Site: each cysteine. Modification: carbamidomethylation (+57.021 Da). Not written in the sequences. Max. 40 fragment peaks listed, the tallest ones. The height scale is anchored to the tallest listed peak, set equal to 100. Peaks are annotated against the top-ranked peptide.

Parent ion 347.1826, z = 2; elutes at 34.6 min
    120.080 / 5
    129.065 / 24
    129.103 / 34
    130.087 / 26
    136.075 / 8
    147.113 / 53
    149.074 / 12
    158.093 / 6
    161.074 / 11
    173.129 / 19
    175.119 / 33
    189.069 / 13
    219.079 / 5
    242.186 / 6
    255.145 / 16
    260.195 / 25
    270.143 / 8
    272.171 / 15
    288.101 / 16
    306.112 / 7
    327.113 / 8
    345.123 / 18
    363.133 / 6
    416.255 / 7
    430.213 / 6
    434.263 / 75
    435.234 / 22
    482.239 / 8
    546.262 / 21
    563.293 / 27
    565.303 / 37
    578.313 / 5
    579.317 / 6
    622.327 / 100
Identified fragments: 129.07: b2 | 129.10: y1-H2O | 130.09: y1-NH3 | 147.11: y1 | 161.07: int(GM-CO) | 189.07: int(GM) | 219.08: int(MS) | 242.19: y2-H2O | 260.20: y2 | 288.10: int(MSS-H2O) | 306.11: int(MSS) | 363.13: int(GMSS) | 416.26: y4-H2O | 434.26: y4 | 565.30: y5 | 622.33: y6
Peptide call: AGMSSLK
Estimated confidence: 99%
Elemental formula: C28H52N8O10S
Calculated mass: 692.3527 Da
Bond coverage: 5 of 6
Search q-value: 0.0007
From protein: T-complex protein 1 subunit zeta (Cct6a, F7ELS2)
Order not shown by the fragments: none

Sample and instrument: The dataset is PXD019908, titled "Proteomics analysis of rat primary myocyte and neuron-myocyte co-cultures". The sample analysed here came from Rattus norvegicus. The sample: material: neonatal cardiomyocyte and sympathetic neuron co-culture cells; treatment: co-culture with sympathetic stellate neurons. The protein sample was treated with trypsin for digestion. Note that the instrument was Q Exactive.